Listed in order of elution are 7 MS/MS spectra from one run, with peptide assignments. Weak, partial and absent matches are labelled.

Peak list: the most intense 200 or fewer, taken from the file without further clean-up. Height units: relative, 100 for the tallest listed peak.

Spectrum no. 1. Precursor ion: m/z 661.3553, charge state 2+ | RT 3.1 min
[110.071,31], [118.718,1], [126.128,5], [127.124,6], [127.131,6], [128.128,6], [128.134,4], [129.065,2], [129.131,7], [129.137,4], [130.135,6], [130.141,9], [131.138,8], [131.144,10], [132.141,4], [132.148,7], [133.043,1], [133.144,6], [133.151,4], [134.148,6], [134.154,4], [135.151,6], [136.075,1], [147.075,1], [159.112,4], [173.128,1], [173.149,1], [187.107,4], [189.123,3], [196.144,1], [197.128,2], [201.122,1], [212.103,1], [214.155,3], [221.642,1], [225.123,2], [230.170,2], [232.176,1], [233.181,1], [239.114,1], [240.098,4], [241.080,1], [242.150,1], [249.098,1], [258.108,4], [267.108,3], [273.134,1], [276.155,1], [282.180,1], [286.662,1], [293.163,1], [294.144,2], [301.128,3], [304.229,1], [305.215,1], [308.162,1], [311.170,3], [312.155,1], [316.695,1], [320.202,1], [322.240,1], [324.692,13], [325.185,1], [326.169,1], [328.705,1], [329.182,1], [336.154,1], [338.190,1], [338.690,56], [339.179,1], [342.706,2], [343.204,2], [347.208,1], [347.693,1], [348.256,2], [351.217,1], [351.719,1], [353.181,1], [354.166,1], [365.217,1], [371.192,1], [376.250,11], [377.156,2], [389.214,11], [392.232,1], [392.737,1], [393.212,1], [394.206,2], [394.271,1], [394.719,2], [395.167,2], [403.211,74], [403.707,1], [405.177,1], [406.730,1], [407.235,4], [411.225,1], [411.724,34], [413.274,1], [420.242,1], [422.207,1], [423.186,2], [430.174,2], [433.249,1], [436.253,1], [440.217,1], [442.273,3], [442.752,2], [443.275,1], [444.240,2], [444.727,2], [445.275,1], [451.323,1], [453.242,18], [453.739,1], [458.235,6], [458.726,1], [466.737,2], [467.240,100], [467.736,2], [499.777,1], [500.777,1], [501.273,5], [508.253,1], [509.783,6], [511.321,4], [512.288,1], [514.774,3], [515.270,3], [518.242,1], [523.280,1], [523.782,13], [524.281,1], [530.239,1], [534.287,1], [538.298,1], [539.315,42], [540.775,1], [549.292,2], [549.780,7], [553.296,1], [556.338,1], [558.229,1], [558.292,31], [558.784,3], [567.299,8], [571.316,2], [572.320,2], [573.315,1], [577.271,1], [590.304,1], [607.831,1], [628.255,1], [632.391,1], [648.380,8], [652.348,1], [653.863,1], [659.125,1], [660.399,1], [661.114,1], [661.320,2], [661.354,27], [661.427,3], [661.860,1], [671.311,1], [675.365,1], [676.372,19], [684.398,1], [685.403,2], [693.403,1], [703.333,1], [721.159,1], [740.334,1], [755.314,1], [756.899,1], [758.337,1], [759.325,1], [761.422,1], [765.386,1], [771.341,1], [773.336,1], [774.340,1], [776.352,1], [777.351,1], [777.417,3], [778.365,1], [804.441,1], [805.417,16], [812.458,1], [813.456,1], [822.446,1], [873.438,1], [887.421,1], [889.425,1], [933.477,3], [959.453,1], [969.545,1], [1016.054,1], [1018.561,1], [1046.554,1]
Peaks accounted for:
y2+ +VA: 189.123
y3+ +S: 276.155
b1+ +(tmtpro)-A: 376.250
b2+ +Y: 539.315
b3+ +H: 676.372
b4+ +E: 805.417
b4++: 403.211
b5+ +Q: 933.477
b5++: 467.240
b6+ +L: 1046.554
b6++: 523.782
b7++ +S: 567.299
y7-H2O+: 765.386
b4-H2O++: 394.206
b5-H2O++: 458.235
b5-NH3++: 458.726
b6-H2O++: 514.774
b7-H2O++: 558.292
b7-NH3++: 558.784
b8-H2O++: 607.831
a1+: 348.256
a2+: 511.321
a3+: 648.380
a4+: 777.417
a6+: 1018.561
parent-H2O++: 652.348
parent++: 661.354
internal SV-CO: 159.112
internal LS-CO: 173.128
internal SV: 187.107
internal LS: 201.122
internal QL-CO: 214.155
internal HE-CO: 239.114
internal EQ-H2O: 240.098
internal QL: 242.150
internal HE-H2O: 249.098
internal EQ: 258.108
internal HE: 267.108
internal YH-CO: 273.134
internal YH: 301.128
internal QLS-H2O: 311.170
internal QLS: 329.182
internal EQL-H2O: 353.181
internal EQL: 371.192
internal HEQ-H2O: 377.156
internal HEQ: 395.167
internal YHE: 430.174
internal HEQL: 508.253
internal YHEQ: 558.229
imm H: 110.071
imm Y: 136.075
tag ion: 305.215
reporter ion: 126.128
reporter ion: 127.124
reporter ion: 127.131
reporter ion: 128.128
reporter ion: 128.134
reporter ion: 129.131
reporter ion: 129.137
reporter ion: 130.135
reporter ion: 130.141
reporter ion: 131.138
reporter ion: 131.144
reporter ion: 132.141
reporter ion: 132.148
reporter ion: 133.144
reporter ion: 133.151
reporter ion: 134.148
reporter ion: 134.154
reporter ion: 135.151
b6++ 13C: 524.281
parent++ 13C: 661.860
Putative IDs:
  (tmtpro)-AYHEQLSVA (99%)
Formula: C53[13C]7H93N13[15N]2O18; Monoisotopic mass: 1320.6999 Da; Intensity explained: 67%; Peptide ends: one end was not made by the enzyme

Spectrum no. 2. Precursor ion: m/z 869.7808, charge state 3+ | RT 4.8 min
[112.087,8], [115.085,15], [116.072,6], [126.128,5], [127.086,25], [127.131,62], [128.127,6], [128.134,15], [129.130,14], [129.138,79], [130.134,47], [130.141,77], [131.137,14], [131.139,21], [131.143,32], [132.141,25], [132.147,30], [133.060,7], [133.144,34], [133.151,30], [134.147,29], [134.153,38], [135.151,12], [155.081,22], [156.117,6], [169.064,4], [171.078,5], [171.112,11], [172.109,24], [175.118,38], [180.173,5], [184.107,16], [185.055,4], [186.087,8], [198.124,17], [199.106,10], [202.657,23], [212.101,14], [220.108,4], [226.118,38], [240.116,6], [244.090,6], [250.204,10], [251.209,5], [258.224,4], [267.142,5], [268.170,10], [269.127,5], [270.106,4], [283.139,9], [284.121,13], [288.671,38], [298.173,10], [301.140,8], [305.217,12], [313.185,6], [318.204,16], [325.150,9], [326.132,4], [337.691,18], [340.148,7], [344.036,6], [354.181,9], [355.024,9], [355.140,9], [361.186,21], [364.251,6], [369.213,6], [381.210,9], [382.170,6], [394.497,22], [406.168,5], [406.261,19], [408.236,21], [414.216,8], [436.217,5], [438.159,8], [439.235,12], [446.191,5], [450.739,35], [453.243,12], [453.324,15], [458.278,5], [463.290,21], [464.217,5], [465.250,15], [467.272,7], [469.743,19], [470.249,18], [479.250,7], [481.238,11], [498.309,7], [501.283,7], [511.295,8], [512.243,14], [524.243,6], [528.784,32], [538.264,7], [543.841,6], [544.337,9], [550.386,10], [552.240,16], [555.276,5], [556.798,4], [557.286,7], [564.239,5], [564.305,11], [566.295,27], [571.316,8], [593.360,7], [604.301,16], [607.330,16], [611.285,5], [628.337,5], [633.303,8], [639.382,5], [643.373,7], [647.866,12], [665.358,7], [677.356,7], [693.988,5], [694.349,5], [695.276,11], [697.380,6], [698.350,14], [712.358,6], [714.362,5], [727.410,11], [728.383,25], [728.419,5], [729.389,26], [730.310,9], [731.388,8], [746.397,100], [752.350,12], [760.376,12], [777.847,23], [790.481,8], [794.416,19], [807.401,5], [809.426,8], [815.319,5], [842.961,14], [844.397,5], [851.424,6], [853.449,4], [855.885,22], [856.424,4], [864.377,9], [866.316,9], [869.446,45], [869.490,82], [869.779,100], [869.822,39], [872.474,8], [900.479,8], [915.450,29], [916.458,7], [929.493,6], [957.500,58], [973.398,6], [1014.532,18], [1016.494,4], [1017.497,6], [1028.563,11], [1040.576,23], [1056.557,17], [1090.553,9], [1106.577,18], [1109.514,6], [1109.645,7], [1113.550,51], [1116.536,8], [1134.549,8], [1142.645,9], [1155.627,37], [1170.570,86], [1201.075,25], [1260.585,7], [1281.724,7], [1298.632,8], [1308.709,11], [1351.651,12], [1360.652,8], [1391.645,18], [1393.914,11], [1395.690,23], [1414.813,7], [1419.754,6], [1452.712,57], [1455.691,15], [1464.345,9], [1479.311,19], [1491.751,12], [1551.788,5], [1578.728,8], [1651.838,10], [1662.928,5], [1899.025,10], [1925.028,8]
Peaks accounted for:
y1+ +R: 175.118
y3+ +GE: 361.186
y5+ +PI: 571.316
y6+ +G: 628.337
y7+ +T: 729.389
y9+ +GE: 915.450
y10+ +T: 1016.494
y11+ +P: 1113.550
y11++: 557.286
y12+ +G: 1170.570
y13+ +Q: 1298.632
y14+ +P: 1395.690
y14++: 698.350
y15+ +G: 1452.712
y16+ +V: 1551.788
b1+ +(tmtpro)-T: 406.261
b2+ +G: 463.290
b5+ +P(ox)P(ox)G: 746.397
b7+ +PG: 900.479
b8+ +G: 957.500
b9+ +V: 1056.557
b10+ +V: 1155.627
y7-NH3+: 712.358
b5-H2O+: 728.383
b13-H2O+: 1419.754
a7+: 872.474
a8+: 929.493
a9+: 1028.563
parent+++: 869.779
internal GPG: 212.101
internal GPQ: 283.139
internal GP(ox)P(ox): 284.121
internal GGVV: 313.185
internal P(ox)GPG: 325.150
internal TGPI: 369.213
internal P(ox)GPGG: 382.170
internal PQGPT: 481.238
internal PQGPTG: 538.264
imm R-NH3: 112.087
reporter ion: 126.128
reporter ion: 127.131
reporter ion: 128.127
reporter ion: 128.134
reporter ion: 129.130
reporter ion: 129.138
reporter ion: 130.134
reporter ion: 130.141
reporter ion: 131.137
reporter ion: 131.139
reporter ion: 131.143
reporter ion: 132.141
reporter ion: 132.147
reporter ion: 133.144
reporter ion: 133.151
reporter ion: 134.147
reporter ion: 134.153
reporter ion: 135.151
y9+ 13C: 916.458
Putative IDs:
  (tmtpro)-TGP(ox)P(ox)GPGGVVGPQGPTGETGPIGER (70%)

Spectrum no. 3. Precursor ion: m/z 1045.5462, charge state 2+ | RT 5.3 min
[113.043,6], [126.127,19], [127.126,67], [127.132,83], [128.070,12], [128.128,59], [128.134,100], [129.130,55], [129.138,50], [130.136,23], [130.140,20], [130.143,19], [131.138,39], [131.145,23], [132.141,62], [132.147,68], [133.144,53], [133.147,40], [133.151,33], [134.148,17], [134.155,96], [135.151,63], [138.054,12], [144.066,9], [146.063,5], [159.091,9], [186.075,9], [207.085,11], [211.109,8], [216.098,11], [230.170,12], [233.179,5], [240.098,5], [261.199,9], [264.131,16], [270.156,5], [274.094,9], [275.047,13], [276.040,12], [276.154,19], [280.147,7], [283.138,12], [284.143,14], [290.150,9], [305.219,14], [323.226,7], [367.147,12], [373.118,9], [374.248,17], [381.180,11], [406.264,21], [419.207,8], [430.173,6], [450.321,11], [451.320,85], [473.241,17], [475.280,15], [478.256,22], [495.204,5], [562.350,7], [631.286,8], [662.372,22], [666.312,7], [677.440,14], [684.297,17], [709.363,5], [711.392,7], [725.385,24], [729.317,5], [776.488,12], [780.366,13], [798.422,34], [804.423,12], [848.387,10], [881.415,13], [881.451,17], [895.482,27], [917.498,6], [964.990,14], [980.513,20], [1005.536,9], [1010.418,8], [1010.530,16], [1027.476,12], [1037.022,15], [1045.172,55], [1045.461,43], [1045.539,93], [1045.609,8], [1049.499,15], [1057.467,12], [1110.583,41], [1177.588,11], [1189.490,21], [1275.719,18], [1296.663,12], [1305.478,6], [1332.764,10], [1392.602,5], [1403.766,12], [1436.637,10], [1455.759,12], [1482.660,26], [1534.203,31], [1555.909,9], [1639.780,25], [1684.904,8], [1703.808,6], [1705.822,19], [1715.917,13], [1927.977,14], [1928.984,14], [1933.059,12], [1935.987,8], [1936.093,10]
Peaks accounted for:
y1+ +K(tmtpro): 451.320
y4+ +EWE: 895.482
y6+ +TN: 1110.583
b1+ +(tmtpro)-T: 406.264
b4+ +STD: 709.363
b6+ +TA: 881.451
b7+ +V: 980.513
b12+: 1639.780
y2-H2O+: 562.350
b2-H2O+: 475.280
b9-H2O+: 1177.588
parent-NH3++: 1037.022
internal NEW: 430.173
imm W: 159.091
reporter ion: 126.127
reporter ion: 127.126
reporter ion: 127.132
reporter ion: 128.128
reporter ion: 128.134
reporter ion: 129.130
reporter ion: 129.138
reporter ion: 130.136
reporter ion: 130.140
reporter ion: 130.143
reporter ion: 131.138
reporter ion: 131.145
reporter ion: 132.141
reporter ion: 132.147
reporter ion: 133.144
reporter ion: 133.147
reporter ion: 133.151
reporter ion: 134.148
reporter ion: 134.155
reporter ion: 135.151
Putative IDs:
  (tmtpro)-TSTDTAVTNEWEK(tmtpro) (99%)
Formula: C78[13C]14H146N18[15N]4O32; Monoisotopic mass: 2089.0825 Da; Intensity explained: 53%; From protein: Band 4.1-like protein 3 (EPB41L3, Q9Y2J2); Peptide ends: one end was not made by the enzyme

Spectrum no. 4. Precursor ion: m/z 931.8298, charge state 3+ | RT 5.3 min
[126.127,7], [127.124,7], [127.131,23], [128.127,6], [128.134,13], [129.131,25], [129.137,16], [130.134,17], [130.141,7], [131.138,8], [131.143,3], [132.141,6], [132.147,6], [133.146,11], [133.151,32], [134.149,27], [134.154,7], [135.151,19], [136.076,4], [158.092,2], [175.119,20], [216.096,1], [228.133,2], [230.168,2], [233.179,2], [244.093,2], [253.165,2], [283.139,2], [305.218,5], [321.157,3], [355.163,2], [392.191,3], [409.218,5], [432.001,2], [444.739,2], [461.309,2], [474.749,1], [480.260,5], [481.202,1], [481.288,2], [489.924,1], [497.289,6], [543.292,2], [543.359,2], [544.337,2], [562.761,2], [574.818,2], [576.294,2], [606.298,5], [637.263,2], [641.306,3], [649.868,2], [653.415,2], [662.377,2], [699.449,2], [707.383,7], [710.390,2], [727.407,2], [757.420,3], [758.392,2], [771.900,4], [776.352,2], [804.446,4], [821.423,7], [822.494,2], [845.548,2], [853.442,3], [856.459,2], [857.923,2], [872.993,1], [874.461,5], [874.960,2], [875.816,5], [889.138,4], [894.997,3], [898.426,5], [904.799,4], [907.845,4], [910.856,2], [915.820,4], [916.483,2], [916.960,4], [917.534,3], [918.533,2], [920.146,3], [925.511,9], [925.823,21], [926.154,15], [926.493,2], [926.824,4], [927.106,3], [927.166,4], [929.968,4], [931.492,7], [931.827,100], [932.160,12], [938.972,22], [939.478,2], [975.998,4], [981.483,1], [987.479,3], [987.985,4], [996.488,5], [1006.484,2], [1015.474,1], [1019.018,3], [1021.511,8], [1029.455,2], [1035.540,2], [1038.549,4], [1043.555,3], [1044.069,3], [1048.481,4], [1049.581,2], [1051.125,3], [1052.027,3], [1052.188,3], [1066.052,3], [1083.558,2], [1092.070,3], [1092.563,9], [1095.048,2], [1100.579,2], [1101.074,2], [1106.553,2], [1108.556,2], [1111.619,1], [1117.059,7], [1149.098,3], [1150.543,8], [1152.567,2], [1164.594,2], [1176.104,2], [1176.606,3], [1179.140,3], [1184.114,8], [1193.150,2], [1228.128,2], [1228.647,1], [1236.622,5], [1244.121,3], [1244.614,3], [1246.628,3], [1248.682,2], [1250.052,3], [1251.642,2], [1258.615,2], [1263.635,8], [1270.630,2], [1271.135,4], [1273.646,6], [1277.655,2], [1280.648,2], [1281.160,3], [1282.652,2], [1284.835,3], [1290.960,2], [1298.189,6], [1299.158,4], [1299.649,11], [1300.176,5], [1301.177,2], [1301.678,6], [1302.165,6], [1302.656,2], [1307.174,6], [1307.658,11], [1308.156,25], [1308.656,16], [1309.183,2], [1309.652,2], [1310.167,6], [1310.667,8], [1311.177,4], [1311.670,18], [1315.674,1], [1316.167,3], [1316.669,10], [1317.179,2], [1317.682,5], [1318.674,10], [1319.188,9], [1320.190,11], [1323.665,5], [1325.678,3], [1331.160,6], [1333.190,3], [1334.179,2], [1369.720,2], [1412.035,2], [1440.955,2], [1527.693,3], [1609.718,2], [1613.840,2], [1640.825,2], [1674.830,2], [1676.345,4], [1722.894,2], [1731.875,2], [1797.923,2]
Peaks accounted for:
y1+ +R: 175.119
y3+ +AY: 409.218
y4+ +A: 480.260
y6+ +NL: 707.383
y7+ +N: 821.423
y9+ +AE: 1021.511
y10+ +E: 1150.543
y11+ +L: 1263.635
y15++: 874.461
y16++ +E: 938.972
y17++ +D: 996.488
y19++ +LQ: 1117.059
y20++ +K(tmtpro): 1333.190
y20+++: 889.138
b5+: 917.534
b15++: 1044.069
b18++ +NLA: 1193.150
b19++ +A: 1228.647
b20++ +Y: 1310.167
y1-NH3+: 158.092
y2-NH3+: 321.157
y3-NH3+: 392.191
y11-NH3+: 1246.628
y13-NH3++: 758.392
y16-H2O++: 929.968
y17-H2O++: 987.479
y18-NH3++: 1052.027
y19-NH3++: 1108.556
b2-H2O+: 543.359
b2-NH3+: 544.337
b10-NH3++: 757.420
b15-NH3++: 1035.540
b16-H2O++: 1092.070
b16-NH3++: 1092.563
b17-NH3++: 1149.098
b18-H2O++: 1184.114
b20-NH3++: 1301.678
parent-H2O+++: 925.823
parent+++: 931.827
imm Y: 136.076
reporter ion: 126.127
reporter ion: 127.124
reporter ion: 127.131
reporter ion: 128.127
reporter ion: 128.134
reporter ion: 129.131
reporter ion: 129.137
reporter ion: 130.134
reporter ion: 130.141
reporter ion: 131.138
reporter ion: 131.143
reporter ion: 132.141
reporter ion: 132.147
reporter ion: 133.146
reporter ion: 133.151
reporter ion: 134.149
reporter ion: 134.154
reporter ion: 135.151
y15++ 13C: 874.960
b5+ 13C: 918.533
parent-H2O+++ 13C: 926.154
parent-H2O+++ 13C2: 926.493
parent-H2O+++ 13C3: 926.824
parent+++ 13C: 932.160
y16++ 13C: 939.478
y17-H2O++ 13C: 987.985
b20++ 13C: 1310.667
b20++ 13C2: 1311.177
Putative IDs:
  QK(tmtpro)LQDETNLRLEAENNLAAYR (99%)
Formula: C113[13C]7H198N34[15N]2O40; Monoisotopic mass: 2792.4742 Da; Intensity explained: 57%; From protein: Glial fibrillary acidic protein (GFAP, P14136)

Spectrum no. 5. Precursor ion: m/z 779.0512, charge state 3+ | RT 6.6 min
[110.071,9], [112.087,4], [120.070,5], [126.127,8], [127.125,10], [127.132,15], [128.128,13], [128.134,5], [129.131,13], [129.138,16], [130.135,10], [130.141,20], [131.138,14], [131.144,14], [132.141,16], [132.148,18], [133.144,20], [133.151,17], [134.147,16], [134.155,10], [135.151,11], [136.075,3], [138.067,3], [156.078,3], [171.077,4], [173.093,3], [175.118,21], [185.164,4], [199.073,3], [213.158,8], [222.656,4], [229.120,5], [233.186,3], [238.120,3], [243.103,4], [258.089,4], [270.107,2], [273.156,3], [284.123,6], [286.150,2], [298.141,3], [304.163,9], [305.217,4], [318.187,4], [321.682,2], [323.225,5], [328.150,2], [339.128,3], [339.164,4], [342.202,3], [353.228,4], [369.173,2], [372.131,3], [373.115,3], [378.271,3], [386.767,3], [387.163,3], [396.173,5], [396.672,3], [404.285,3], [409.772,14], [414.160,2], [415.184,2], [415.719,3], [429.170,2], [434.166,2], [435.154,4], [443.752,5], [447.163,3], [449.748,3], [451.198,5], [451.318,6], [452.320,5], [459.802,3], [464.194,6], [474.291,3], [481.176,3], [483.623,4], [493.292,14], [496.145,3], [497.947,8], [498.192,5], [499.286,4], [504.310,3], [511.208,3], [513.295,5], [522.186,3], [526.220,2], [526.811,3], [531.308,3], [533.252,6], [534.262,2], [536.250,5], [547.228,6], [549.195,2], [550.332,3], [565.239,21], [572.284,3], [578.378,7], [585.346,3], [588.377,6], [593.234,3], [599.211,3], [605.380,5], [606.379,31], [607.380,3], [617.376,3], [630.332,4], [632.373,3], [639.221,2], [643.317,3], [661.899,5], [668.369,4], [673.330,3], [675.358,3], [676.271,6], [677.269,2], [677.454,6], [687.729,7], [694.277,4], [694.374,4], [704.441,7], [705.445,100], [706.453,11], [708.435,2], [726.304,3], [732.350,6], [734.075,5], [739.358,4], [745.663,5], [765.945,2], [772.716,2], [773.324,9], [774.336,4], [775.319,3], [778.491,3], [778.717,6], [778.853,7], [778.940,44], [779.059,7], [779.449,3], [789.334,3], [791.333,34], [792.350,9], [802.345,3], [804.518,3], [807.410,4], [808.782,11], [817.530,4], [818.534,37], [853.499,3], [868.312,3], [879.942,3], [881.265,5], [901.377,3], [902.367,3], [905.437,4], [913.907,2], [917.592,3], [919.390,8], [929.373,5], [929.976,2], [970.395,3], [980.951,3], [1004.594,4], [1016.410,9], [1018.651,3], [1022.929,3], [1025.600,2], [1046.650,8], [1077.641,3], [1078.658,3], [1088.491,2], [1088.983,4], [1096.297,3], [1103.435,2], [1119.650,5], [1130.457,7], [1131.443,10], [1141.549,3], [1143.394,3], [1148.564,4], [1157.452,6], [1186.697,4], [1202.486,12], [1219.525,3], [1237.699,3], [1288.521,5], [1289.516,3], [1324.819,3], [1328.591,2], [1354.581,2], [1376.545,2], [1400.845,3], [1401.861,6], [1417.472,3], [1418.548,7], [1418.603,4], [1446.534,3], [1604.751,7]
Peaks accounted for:
y1+ +R: 175.118
y2+ +E: 304.163
y3+ +C(cam): 464.194
y4+ +T: 565.239
y5+ +E: 694.277
y6+ +P: 791.333
y6++: 396.173
y7+ +Q: 919.390
y8+ +N(-nh3): 1016.410
y9+ +D: 1131.443
y10+ +A: 1202.486
y12+ +ES: 1418.548
b2+ +(tmtpro)-TS: 493.292
b3+ +L: 606.379
b4+ +V: 705.445
b5+ +I: 818.534
b6+ +V: 917.592
b7+ +E: 1046.650
y2-H2O+: 286.150
y3-NH3+: 447.163
y4-H2O+: 547.228
y5-H2O+: 676.271
y5-NH3++: 339.128
y6-H2O+: 773.324
y6-H2O++: 387.163
y7-H2O+: 901.377
y7-NH3+: 902.367
y7-H2O++: 451.198
y10-NH3++: 593.234
b3-H2O+: 588.377
b9-H2O+: 1186.697
a1+: 378.271
a3+: 578.378
a4+: 677.454
a7+: 1018.651
internal LV-CO: 185.164
internal LV: 213.158
internal VE: 229.120
internal PET: 328.150
internal IVE: 342.202
imm R-NH3: 112.087
tag ion: 305.217
reporter ion: 126.127
reporter ion: 127.125
reporter ion: 127.132
reporter ion: 128.128
reporter ion: 128.134
reporter ion: 129.131
reporter ion: 129.138
reporter ion: 130.135
reporter ion: 130.141
reporter ion: 131.138
reporter ion: 131.144
reporter ion: 132.141
reporter ion: 132.148
reporter ion: 133.144
reporter ion: 133.151
reporter ion: 134.147
reporter ion: 134.155
reporter ion: 135.151
y6++ 13C: 396.672
b3+ 13C: 607.380
y5-H2O+ 13C: 677.269
b4+ 13C: 706.453
Putative IDs:
  (tmtpro)-TSLVIVESADN(-nh3)QPETC(cam)ER (75%)

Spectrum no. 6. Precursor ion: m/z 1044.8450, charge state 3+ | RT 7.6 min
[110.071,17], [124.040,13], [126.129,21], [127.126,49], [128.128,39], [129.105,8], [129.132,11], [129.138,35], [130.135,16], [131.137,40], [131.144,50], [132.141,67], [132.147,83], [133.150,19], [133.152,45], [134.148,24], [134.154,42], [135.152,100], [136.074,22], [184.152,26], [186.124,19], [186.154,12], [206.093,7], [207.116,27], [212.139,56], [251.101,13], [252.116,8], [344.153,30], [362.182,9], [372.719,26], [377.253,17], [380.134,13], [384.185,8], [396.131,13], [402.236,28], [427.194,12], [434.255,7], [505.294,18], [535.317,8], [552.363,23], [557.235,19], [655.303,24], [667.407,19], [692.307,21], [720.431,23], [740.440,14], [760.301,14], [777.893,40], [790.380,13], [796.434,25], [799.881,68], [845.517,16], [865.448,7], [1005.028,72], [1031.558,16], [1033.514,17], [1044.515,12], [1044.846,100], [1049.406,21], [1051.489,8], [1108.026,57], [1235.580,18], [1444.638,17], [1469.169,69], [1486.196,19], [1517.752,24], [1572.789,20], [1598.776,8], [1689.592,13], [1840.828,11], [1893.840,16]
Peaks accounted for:
y2+ +TK(tmtpro): 552.363
y4+ +ED: 796.434
b4++: 402.236
b6+ +DD: 1033.514
b8+ +SD: 1235.580
b11+ +LYS: 1598.776
b11++: 799.881
b15++: 1051.489
y5-H2O+: 865.448
parent+++: 1044.515
imm Y: 136.074
reporter ion: 126.129
reporter ion: 127.126
reporter ion: 128.128
reporter ion: 129.132
reporter ion: 129.138
reporter ion: 130.135
reporter ion: 131.137
reporter ion: 131.144
reporter ion: 132.141
reporter ion: 132.147
reporter ion: 133.150
reporter ion: 133.152
reporter ion: 134.148
reporter ion: 134.154
reporter ion: 135.152
parent+++ 13C: 1044.846
Putative IDs:
  (tmtpro)-LNRDDDSDLYSPRYSFSEDTK(tmtpro) at M+1 (75%)

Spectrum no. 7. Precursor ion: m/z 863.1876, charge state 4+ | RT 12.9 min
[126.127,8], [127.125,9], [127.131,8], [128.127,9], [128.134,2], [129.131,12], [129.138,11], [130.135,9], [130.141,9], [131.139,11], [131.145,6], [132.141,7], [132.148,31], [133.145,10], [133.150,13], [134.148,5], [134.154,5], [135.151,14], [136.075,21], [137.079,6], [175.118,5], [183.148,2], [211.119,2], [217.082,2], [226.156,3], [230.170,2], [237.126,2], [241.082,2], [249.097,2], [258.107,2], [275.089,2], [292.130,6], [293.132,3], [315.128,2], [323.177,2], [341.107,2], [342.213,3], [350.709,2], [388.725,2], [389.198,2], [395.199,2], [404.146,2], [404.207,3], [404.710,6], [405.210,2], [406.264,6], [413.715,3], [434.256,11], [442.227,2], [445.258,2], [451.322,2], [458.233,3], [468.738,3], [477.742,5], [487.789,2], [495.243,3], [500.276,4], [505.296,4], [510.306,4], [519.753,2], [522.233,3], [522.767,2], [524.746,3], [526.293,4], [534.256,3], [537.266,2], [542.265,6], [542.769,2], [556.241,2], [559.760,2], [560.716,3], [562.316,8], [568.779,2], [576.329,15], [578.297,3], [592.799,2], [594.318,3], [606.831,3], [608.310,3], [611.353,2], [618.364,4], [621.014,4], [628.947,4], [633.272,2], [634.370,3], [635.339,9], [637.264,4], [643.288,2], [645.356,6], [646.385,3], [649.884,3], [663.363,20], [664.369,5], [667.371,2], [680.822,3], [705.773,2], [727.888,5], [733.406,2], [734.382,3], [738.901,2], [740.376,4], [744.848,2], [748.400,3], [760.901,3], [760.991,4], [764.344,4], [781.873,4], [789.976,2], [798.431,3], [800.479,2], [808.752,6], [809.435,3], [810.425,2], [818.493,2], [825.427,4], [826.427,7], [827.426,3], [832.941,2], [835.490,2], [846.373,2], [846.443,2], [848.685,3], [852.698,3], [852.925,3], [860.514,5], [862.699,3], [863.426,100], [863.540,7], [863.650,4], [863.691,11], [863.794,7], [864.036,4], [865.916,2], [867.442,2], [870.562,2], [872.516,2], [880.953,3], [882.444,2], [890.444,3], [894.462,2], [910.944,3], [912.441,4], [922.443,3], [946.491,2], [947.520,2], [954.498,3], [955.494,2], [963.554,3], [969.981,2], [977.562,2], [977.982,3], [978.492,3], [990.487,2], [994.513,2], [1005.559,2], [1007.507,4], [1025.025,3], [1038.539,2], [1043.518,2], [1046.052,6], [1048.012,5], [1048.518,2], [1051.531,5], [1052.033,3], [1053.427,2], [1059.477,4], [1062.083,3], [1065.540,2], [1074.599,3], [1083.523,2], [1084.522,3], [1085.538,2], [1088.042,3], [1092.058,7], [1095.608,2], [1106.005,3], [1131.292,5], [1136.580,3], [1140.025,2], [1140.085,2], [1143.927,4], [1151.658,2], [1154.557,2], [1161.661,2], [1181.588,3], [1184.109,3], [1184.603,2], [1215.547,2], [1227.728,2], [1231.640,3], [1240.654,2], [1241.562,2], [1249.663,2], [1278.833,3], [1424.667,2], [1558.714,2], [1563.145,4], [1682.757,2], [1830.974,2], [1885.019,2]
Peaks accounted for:
y1+ +R: 175.118
y4+ +EM(ox)A: 522.233
y5+ +D: 637.264
y8++ +SLK(tmtpro): 635.339
y10++ +GQ: 727.888
y14++: 977.982
y16++ +AR(cit): 1092.058
y18++ +AL: 1184.109
b1+ +(tmtpro)-E: 434.256
b2+ +A: 505.296
b3+ +A: 576.329
b4+ +S: 663.363
b5+ +Y: 826.427
b6+ +Q: 954.498
b7+ +E: 1083.523
b8+ +A: 1154.557
b11++ +LAR(cit): 748.400
y4-CH4SO+: 458.233
y6-CH4SO+: 1005.559
y6-H2O+: 1051.531
y13-H2O++: 912.441
y15-NH3++: 1048.012
y17-NH3++: 1140.085
b4-H2O+: 645.356
a1+: 406.264
a5+: 798.431
internal EGQ: 315.128
internal LAR(cit): 342.213
internal QEAL: 442.227
imm Y: 136.075
reporter ion: 126.127
reporter ion: 127.125
reporter ion: 127.131
reporter ion: 128.127
reporter ion: 128.134
reporter ion: 129.131
reporter ion: 129.138
reporter ion: 130.135
reporter ion: 130.141
reporter ion: 131.139
reporter ion: 131.145
reporter ion: 132.141
reporter ion: 132.148
reporter ion: 133.145
reporter ion: 133.150
reporter ion: 134.148
reporter ion: 134.154
reporter ion: 135.151
imm Y 13C: 137.079
b4+ 13C: 664.369
b5+ 13C: 827.426
b6+ 13C: 955.494
y14++ 13C: 978.492
y15-NH3++ 13C: 1048.518
b7+ 13C: 1084.522
y18++ 13C: 1184.603
Putative IDs:
  (tmtpro)-EAASYQEALAR(cit)LEEEGQSLK(tmtpro)DEM(ox)AR (85%)
Formula: C133[13C]14H239N35[15N]4O53S; Monoisotopic mass: 3448.7277 Da; Intensity explained: 42%; From protein: Glial fibrillary acidic protein (GFAP, P14136)

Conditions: Material from Homo sapiens was analysed. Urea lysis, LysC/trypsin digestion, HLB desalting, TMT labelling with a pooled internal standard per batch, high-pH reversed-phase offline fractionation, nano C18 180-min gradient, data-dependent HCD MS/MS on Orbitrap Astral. Sample conditions: run type: fraction series; material: spinal cord tissue; extract: high-pH reversed-phase peptide fraction; fraction: 56. The digestion used trypsin. Measured on Orbitrap Astral (HCD).